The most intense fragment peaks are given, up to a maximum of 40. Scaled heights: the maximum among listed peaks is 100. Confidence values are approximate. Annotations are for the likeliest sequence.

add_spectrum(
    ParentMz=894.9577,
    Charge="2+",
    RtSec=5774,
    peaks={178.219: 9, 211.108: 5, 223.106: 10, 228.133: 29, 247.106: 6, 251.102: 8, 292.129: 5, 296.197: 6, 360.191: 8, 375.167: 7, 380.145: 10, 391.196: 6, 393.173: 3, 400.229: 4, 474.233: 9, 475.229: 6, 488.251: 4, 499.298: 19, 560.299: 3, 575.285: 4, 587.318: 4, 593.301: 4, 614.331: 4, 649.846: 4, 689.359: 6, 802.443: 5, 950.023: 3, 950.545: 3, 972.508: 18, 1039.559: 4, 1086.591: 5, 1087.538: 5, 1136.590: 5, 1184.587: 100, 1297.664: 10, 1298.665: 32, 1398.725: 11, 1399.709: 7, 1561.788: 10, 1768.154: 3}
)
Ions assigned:
* 400.229 = y4
* 499.298 = y5 +V
* 614.331 = y6 +D
* 972.508 = y10
* 1087.538 = y11 +D
* 1184.587 = y12 +P
* 1297.664 = y13 +L
* 1398.725 = y14 +T
* 1561.788 = y15 +Y
* 228.133 = b2 +VQ
* 391.196 = b3 +Y
* 211.108 = b2-NH3
* 474.233 = b4-H2O
* 587.318 = b5-H2O
* 292.129 = internal-QY
* 375.167 = internal-QYT-H2O
* 393.173 = internal-QYT
Top hit: VQYTLPDGSTLDVGPAR
Confidence in the match: 0.99
Runners-up: none found
Calculated mass: 1787.9054 Da; Mass error: -2.5 ppm; Backbone bonds with an ion: 9 of 16; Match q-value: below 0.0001; Protein: Beta-centractin (ACTR1B, P42025); Location: 239-255; Taxon: Homo sapiens; Neutral mass: 1787.901 Da; Order not fixed by the main ion series: V1-Q2, G8-L11, G14-R17

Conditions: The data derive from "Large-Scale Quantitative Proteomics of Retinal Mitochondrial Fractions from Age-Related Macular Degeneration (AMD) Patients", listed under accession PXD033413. The origin of the sample is Homo sapiens. Sample conditions: material: retinal pigment epithelium, organelle-enriched fraction; clinical group: no AMD (Minnesota Grading System stage 1). For digestion, trypsin was used. Which instrument? Orbitrap Fusion Lumos.